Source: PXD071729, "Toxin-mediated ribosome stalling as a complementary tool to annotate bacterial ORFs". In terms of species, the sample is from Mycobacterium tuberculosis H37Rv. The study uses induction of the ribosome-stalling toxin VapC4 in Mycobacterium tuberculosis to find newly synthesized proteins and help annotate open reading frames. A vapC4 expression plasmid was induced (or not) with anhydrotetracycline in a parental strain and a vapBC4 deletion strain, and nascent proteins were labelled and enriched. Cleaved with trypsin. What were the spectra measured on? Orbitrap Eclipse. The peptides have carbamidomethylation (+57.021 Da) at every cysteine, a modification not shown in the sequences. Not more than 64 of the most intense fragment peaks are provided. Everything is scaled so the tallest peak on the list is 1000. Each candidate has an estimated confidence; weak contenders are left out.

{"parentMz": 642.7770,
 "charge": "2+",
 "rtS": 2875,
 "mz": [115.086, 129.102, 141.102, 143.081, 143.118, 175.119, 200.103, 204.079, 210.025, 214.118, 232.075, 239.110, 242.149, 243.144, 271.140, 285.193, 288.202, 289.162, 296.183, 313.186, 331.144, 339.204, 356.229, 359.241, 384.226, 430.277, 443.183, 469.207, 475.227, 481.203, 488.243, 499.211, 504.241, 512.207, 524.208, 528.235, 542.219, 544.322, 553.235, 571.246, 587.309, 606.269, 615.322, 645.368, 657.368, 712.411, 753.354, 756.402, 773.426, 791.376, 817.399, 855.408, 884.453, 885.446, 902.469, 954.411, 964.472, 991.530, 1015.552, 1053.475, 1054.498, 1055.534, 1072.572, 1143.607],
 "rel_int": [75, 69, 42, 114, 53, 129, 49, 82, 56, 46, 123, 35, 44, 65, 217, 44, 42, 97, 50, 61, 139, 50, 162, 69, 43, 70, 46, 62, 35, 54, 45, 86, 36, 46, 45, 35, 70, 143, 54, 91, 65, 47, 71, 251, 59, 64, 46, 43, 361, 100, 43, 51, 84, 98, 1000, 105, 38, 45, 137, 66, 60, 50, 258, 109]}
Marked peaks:
175.119,y1
289.162,y2
475.227,y4
606.269,y5
954.411,y8
1053.475,y9
232.075,b2
331.144,b3
204.079,a2
Candidates, best first:
- CAVYNAMADNR [90%]
Modifications: only the fixed ones; Monoisotopic mass: 1283.5387 Da; Observed mass: 1283.539 Da
Probably co-isolated: AAAGIEQTNAALR, 2+, precursor 643.35. Ions: b2 143.081, b3 214.118, b4 271.140, y2 288.202, y3 359.241, b5 384.226, y4 430.277, y5 544.322, y6 645.368, y7 773.426, y8 902.469, y9 1015.552, y10 1072.572, y11 1143.607